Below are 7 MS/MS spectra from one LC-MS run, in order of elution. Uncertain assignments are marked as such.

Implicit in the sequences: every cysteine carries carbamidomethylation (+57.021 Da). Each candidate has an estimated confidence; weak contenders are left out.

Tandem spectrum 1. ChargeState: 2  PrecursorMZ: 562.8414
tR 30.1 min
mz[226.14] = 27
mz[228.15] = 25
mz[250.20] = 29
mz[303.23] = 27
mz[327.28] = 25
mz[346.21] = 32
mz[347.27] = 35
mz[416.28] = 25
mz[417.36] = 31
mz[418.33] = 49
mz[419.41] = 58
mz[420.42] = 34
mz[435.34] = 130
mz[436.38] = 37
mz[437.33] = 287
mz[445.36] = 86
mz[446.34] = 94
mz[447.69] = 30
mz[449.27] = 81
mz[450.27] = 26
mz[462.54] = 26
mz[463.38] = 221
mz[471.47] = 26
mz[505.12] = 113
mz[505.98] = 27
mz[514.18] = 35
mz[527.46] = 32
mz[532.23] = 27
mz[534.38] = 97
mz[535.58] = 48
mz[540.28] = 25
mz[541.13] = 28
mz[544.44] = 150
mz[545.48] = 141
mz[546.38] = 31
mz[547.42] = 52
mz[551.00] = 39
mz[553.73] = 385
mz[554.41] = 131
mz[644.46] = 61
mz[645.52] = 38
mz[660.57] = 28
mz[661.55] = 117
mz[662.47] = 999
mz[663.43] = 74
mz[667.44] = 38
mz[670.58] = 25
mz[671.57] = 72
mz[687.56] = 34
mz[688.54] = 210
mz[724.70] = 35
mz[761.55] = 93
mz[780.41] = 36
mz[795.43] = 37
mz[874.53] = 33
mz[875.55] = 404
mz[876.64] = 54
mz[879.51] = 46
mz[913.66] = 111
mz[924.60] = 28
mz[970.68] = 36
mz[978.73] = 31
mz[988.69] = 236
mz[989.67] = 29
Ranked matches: {"K[Label:13C(6)15N(2)]INVPQPQGK[Label:13C(6)15N(2)]": "confident"}
Modifications: a heavy SILAC label on K1 and a heavy SILAC label on K10
Precursor mass error: -0.2 ppm
Identified fragments: y6 (662.47) | y8 (875.55) | prec-H2O^2 (553.73) | y4 (437.33) | y9 (988.69) | b4 (463.38) | b6 (688.54) | a4 (435.34) | b8 (913.66) | b4-NH3 (446.34) | y7 (761.55) | b4-H2O (445.36) | y6 M+1 (663.43) | b6-NH3 (671.57) | y6-H2O (644.46) | y4-H2O (419.41) | y8 M+1 (876.64) | y5-H2O (547.42) | b9 (970.68) | b3-NH3 (347.27) | y9 M+1 (989.67) | b2 (250.20) | a6 (660.57) | b6-H2O (670.58)

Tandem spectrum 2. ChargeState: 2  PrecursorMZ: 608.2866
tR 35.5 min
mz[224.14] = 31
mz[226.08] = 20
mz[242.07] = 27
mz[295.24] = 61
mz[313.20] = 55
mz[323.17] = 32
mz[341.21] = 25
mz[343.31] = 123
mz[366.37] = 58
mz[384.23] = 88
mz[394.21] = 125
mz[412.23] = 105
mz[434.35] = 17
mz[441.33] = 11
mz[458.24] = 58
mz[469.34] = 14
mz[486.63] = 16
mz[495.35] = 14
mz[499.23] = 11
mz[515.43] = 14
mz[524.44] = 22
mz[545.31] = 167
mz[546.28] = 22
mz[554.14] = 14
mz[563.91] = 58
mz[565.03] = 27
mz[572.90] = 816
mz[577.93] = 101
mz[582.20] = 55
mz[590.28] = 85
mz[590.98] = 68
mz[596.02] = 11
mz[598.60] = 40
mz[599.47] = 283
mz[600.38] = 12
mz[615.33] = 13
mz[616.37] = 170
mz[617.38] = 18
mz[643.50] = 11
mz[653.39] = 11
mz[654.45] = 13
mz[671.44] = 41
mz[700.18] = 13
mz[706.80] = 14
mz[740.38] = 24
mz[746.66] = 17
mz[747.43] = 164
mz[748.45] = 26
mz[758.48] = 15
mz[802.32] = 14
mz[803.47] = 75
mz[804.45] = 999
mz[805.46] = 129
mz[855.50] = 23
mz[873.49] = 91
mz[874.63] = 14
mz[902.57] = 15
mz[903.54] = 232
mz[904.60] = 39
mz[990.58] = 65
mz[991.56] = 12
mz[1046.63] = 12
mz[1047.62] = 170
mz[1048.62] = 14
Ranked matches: {"APGSVGMASDASR[Label:13C(6)15N(4)]": "confident"}
Modifications: a heavy SILAC label on R13
Precursor mass error: -0.2 ppm
Identified fragments: y8 (804.45) | y12^2 (572.90) | prec-H2O^2 (599.47) | y9 (903.54) | y6 (616.37) | y11 (1047.62) | y5 (545.31) | y7 (747.43) | y8 M+1 (805.46) | b5-H2O (394.21) | y3 (343.31) | b5 (412.23) | b10 (873.49) | a5 (384.23) | y10 (990.58) | b4-H2O (295.24) | y12-H2O^2 (563.91) | y4 (458.24) | b4 (313.20) | b8 (671.44) | y9 M+1 (904.60) | y7 M+1 (748.45) | b9-H2O (740.38) | b10-H2O (855.50) | y5 M+1 (546.28) | y11^2 (524.44) | y6 M+1 (617.38) | b9 (758.48) | b10 M+1 (874.63) | b6 (469.34) | y11 M+1 (1048.62) | y10 M+1 (991.56)

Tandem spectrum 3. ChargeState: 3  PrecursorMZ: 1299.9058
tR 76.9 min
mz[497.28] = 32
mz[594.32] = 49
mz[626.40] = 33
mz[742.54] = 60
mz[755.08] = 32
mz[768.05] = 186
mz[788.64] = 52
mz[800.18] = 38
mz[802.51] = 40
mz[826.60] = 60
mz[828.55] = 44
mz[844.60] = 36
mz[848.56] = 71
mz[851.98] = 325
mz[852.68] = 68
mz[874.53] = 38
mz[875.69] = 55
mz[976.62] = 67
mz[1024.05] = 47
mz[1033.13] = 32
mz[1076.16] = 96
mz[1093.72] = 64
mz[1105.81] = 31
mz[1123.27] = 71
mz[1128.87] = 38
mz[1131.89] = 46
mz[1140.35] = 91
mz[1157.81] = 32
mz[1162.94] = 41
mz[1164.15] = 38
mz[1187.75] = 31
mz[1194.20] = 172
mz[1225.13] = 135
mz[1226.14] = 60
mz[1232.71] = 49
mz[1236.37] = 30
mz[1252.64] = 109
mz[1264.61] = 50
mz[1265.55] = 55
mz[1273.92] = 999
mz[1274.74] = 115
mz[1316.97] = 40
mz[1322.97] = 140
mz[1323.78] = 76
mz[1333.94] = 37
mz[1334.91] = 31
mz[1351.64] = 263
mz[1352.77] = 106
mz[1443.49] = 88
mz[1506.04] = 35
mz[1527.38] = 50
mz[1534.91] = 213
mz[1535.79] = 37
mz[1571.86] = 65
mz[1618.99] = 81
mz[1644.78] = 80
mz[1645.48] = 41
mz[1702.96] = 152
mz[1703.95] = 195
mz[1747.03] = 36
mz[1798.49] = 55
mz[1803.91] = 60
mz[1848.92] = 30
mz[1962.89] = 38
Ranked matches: {"TTDYEKQEQEVPGLQSEMTPAPDCGETSYQGHQR picked at isotope +1": "leaning", "TTDYEKQEQEVPGLQ[Deamidated]SEMTPAPDCGETSYQGHQR": "doubtful"}
Either deamidation, or the instrument picked a heavier isotope.
Identified fragments for the first candidate: y23^2 (1273.92) | y15^2 (851.98) | b11 (1351.64) | y13 (1534.91) | y15 M+1 (1703.95) | y13^2 (768.05) | y31^3 (1194.20) | y15 (1702.96) | y11 or y24^2 (1322.97) | y22^2 (1225.13) | b10 (1252.64) | b11 M+1 (1352.77) | y19^2 (1076.16) | y20^2 (1140.35) | b14 (1618.99) | b7-H2O (848.56) | y8 (976.62) | y16 (1803.91) | y7 (875.69) | y6 (788.64) | b17 (1962.89) | y13 M+1 (1535.79) | b15 (1747.03) | b13 (1506.04) | y4 (497.28)

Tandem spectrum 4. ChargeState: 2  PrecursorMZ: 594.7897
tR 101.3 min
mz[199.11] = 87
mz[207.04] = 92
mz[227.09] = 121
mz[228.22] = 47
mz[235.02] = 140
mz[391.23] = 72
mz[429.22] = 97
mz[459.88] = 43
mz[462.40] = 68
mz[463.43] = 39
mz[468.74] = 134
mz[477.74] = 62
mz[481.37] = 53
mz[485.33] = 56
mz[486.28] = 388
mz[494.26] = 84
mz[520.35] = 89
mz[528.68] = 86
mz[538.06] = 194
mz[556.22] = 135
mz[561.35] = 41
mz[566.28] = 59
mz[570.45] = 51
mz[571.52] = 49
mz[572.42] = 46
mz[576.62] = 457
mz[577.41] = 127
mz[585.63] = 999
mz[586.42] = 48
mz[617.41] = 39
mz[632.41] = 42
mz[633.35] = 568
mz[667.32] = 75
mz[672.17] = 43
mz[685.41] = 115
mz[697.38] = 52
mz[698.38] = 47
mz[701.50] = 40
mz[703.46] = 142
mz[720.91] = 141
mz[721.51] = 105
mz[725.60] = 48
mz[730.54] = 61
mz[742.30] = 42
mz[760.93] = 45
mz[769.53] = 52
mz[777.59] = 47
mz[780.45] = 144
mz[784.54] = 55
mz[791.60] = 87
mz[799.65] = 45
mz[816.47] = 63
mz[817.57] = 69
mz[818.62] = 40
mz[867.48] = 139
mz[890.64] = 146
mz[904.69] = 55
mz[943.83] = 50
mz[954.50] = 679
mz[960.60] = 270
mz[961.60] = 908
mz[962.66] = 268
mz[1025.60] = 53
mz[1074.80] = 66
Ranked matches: {"YASSFFGPFR[Label:13C(6)15N(4)]": "confident"}
Modifications: a heavy SILAC label on R10
Precursor mass error: +0.8 ppm
Identified fragments: prec-H2O^2 (585.63) | y8 (954.50) | y5 (633.35) | y4 (486.28) | y6 (780.45) | b6 (703.46) | b2 (235.02) | y7 (867.48) | b5 (556.22) | y8-H2O^2 (468.74) | y3 (429.22) | a2 (207.04) | b4-H2O (391.23) | y8^2 (477.74) | y9 (1025.60) | b7-H2O (742.30)

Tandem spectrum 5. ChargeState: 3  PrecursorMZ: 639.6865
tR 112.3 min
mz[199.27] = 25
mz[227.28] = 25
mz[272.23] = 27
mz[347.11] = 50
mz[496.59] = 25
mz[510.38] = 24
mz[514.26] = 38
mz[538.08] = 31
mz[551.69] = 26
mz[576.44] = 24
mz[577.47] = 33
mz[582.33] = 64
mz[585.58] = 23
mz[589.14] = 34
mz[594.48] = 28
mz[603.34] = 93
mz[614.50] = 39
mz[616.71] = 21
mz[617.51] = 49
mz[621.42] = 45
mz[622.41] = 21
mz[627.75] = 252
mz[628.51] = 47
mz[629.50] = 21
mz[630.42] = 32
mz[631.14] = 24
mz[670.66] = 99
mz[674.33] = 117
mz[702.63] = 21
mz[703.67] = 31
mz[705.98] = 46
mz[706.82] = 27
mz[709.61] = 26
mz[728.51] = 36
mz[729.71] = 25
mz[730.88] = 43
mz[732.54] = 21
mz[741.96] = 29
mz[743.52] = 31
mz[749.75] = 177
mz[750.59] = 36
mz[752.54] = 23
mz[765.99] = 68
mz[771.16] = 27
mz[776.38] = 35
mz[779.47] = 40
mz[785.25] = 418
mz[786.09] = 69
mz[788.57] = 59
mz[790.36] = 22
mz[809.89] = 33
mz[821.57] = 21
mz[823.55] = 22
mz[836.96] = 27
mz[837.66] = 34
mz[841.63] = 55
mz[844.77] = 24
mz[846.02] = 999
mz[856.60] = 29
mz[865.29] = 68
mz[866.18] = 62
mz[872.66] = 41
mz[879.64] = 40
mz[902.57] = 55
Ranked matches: {"LIDDINLQK[Label:13C(6)15N(2)]LENLDSR[Label:13C(6)15N(4)]": "confident"}
Modifications: a heavy SILAC label on K9 and a heavy SILAC label on R16
Precursor mass error: +2.2 ppm
Identified fragments: y14^2 (846.02) | y11^2 (674.33) | y2 (272.23) | b2 (227.28)

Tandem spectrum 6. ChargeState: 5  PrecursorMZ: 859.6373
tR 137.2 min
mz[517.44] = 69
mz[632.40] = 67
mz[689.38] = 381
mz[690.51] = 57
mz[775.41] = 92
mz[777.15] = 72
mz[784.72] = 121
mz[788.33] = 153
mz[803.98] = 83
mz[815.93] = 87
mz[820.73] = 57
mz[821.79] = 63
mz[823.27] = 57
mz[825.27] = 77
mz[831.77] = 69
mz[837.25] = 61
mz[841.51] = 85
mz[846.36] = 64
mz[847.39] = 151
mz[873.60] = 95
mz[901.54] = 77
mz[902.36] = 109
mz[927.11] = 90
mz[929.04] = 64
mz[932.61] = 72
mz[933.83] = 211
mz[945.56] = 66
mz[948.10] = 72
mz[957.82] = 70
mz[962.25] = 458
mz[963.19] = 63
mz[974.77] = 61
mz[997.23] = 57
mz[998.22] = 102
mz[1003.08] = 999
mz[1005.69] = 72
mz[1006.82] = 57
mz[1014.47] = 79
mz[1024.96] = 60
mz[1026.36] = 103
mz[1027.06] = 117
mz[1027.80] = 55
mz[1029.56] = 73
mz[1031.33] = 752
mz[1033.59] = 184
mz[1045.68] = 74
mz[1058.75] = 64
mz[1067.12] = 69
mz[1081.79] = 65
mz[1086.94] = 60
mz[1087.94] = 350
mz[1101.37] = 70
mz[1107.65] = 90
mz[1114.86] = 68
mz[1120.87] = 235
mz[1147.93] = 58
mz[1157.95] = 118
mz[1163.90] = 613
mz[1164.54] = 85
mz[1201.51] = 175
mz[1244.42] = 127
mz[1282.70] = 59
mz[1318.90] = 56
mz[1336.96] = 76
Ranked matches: {"TAIYNEIEVYGVYHGYQGLLNDDIHKLELGSVGDTIQR picked at isotope +1": "confident"}
Modifications: none
Identified fragments: b26^3 (1003.08) | y31^3 (1163.90) | y6 (689.38) | y29^3 (1087.94) | y30^3 (1120.87) | b9 (1033.59) | y32^3 (1201.51) | y7 or b7-NH3 (788.33) | y33^3 (1244.42) | y25^3 (927.11) | y10 (1045.68) | y9 (932.61) | y5 (632.40) | y6 M+1 (690.51)

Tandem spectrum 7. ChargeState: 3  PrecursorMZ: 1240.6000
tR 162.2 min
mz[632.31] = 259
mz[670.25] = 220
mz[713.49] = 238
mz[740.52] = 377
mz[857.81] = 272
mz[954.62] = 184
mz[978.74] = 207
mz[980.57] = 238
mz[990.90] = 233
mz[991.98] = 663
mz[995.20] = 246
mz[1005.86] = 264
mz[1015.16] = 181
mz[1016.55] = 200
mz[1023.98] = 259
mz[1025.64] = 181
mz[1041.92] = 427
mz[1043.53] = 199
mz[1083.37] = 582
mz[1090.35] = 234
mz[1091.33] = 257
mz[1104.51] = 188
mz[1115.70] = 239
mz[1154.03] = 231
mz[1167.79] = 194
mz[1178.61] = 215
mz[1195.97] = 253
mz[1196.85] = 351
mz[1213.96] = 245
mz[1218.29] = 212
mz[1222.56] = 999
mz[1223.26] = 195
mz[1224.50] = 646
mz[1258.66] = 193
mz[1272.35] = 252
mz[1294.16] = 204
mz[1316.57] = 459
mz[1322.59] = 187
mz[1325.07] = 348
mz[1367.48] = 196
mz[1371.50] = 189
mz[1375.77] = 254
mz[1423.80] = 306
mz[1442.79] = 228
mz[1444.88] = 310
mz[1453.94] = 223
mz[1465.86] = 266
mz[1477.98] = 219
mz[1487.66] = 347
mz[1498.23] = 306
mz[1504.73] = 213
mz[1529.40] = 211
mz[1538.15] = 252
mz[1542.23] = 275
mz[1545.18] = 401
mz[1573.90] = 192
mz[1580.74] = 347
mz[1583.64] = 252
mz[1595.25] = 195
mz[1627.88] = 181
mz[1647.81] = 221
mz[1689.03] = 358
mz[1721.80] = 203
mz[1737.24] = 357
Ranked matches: {"AGQPVELCGTYVLLASEESSYTTGQVFGVSGGVQID picked at isotope +1": "tentative"}
Identified fragments: b34^2 (1737.24) | b27^2 (1444.88) | b22^2 (1178.61) | b31^2 (1595.25) | b12-NH3 (1258.66) | b26^2 or b13-NH3 (1371.50) | y16 (1627.88)

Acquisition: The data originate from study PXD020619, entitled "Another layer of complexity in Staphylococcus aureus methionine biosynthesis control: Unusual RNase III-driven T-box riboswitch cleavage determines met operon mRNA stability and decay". The sample originates from Staphylococcus aureus subsp. aureus str. Newman. Peptides were generated by digestion with trypsin. Method used for fragmentation: CID. Fragment m/z values are accurate only to about 0.5.